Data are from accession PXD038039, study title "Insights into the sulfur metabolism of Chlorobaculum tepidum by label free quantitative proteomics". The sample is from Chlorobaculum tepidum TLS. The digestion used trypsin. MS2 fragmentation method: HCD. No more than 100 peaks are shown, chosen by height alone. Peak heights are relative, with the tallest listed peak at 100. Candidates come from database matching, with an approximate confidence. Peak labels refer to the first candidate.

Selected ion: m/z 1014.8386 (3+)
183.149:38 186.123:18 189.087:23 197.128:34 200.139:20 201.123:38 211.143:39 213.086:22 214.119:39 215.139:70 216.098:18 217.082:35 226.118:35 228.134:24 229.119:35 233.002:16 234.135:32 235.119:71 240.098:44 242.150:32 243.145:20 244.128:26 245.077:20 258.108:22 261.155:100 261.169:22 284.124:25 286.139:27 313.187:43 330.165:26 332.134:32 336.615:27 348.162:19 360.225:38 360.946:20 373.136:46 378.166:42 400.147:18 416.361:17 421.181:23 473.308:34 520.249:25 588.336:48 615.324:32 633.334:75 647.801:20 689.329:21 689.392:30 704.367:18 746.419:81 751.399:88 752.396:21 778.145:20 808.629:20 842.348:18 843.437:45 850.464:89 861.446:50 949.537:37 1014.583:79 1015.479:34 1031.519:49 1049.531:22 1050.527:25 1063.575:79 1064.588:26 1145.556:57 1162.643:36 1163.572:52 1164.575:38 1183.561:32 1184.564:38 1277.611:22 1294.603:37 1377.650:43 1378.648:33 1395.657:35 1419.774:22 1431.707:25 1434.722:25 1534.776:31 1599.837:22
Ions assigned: y2+ at 261.155, y3+ at 360.225, y4+ at 473.308, y5+ at 588.336, y6+ at 751.399, y7+ at 850.464, y8+ at 949.537, y9+ at 1063.575, y10+ at 1162.643, y13+ at 1534.776, b2+ at 235.119, b4+ at 421.181, b5+ at 520.249, b6+ at 633.334, b7+ at 746.419, b8+ at 861.446, b10+ at 1049.531, b11+ at 1163.572, b12+ at 1294.603, b12++ at 647.801, b13+ at 1395.657, y2-H2O+ at 243.145, y2-NH3+ at 244.128, b3-H2O+ at 332.134, b6-H2O+ at 615.324, b8-H2O+ at 843.437, b10-H2O+ at 1031.519, b11-H2O+ at 1145.556, b13-H2O+ at 1377.650, b13-H2O++ at 689.329, int. VN-CO at 186.123, int. TS at 189.087, int. TI-H2O at 197.128, int. QV-CO at 200.139, int. LD-CO at 201.123, int. PD at 213.086, int. VN at 214.119, int. TI at 215.139, int. DT at 217.082, int. QV at 228.134, int. LD at 229.119, int. EQ-H2O at 240.098, int. DE at 245.077, int. EQ at 258.108, int. PDA at 284.124, int. DAV at 286.139, int. VNV at 313.187, int. LDT at 330.165, int. DEQ at 373.136, int. VYD at 378.166, y6+ M+1 at 752.396, b10+ M+1 at 1050.527, y9+ M+1 at 1064.588, b11+ M+1 at 1164.575, b13-H2O+ M+1 at 1378.648
Leading candidate: HPDAVLLDTSNMTIDEQVNVVYDLVNK
Confidence: 99%
Chemical formula: C132H212N34O46S; Monoisotopic mass: 3041.5016 Da; Error: -2.5 ppm; Explained intensity: 75%; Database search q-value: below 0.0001; Protein's organism: Chlorobaculum tepidum; Residues whose order the peaks leave open: H1-P2, D3-A4, T9-S10, D15-Q17, N26-K27